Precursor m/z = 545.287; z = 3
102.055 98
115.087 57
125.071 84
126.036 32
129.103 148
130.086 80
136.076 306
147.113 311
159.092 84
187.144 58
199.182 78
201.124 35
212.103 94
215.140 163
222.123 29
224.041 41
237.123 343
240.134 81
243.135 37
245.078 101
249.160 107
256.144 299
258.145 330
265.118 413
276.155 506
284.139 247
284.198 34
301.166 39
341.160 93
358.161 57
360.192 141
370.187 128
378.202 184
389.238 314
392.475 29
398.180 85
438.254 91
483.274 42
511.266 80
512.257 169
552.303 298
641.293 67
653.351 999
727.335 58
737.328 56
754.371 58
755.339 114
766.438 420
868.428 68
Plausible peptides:
  GGPWLDELITYIEK, probability 99%
Modified residues: none
Theoretical neutral mass: 1632.8399 Da
Intensity explained: 87%
Bond coverage: 10 of 13
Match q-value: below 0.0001
Protein match: Cystathionine beta-lyase PatB (patB, Q08432)
Taxon: Bacillus subtilis
Neutral mass: 1632.839 Da
Order taken from the database: G1-P3, D6-E7
Marked peaks: imm. E at 102.055; y_1-H2O at 129.103; y_1-NH3 at 130.086; imm. Y at 136.076; y_1 at 147.113; imm. W at 159.092; internal-IT-CO at 187.144; b_3 at 212.103; internal-IT at 215.140; internal-TY-CO at 237.123; internal-EL at 243.135; internal-DE at 245.078; internal-PW-CO at 256.144; y_2-H2O at 258.145; internal-TY at 265.118; y_2 at 276.155; internal-PW at 284.139; internal-GPW at 341.160; internal-LDE at 358.161; internal-ITY-H2O at 360.192; a_4 at 370.187; internal-ITY at 378.202; y_3 at 389.238; b_4 at 398.180; a_5 at 483.274; b_5 at 511.266; y_4 at 552.303; internal-PWLDE at 641.293; y_5 at 653.351; b_7-H2O at 737.328; b_7 at 755.339; y_6 at 766.438; b_8 at 868.428

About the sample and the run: Organism: Bacillus subtilis subsp. subtilis str. 168. Protein cleavage by trypsin. What were the spectra measured on? Q Exactive.